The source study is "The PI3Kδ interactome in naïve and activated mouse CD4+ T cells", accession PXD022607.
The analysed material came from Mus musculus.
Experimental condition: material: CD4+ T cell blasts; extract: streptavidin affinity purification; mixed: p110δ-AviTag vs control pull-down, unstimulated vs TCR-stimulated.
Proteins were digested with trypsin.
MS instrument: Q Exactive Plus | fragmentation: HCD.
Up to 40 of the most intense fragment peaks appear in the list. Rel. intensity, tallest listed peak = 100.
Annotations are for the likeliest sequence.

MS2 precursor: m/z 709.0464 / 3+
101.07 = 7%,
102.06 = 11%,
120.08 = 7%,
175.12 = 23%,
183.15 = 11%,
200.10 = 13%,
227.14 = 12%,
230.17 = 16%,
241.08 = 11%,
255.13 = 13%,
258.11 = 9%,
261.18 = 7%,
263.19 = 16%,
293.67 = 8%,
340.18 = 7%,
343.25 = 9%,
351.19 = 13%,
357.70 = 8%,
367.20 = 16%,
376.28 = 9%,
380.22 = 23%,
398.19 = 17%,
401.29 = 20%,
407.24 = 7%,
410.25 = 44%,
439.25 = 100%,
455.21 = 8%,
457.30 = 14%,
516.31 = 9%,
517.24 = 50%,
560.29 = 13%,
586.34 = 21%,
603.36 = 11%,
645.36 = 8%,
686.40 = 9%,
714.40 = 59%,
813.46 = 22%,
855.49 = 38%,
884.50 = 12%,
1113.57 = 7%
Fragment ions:
mz,ion
175.12,y1
401.29,y3
516.31,y4
645.36,y5
855.49,y7
1113.57,y9
343.25,b1
457.30,b2
586.34,b3
714.40,b4
813.46,b5
884.50,b6
686.40,a4
340.18,int(EPL)
455.21,int(PLED)
101.07,imm(Q)
102.06,imm(E)
230.17,whole tag
Assignment: (tmt)-LNEQVAQEEPLEDLLR 99%
Calculated monoisotopic mass: 2124.1266 Da | Precursor error: -4.3 ppm | Intensity explained: 42% | Bonds covered: 12 of 15 | Protein's organism: Mus musculus | Measured neutral mass: 2124.117 Da | Residues whose order the peaks leave open: P10-L11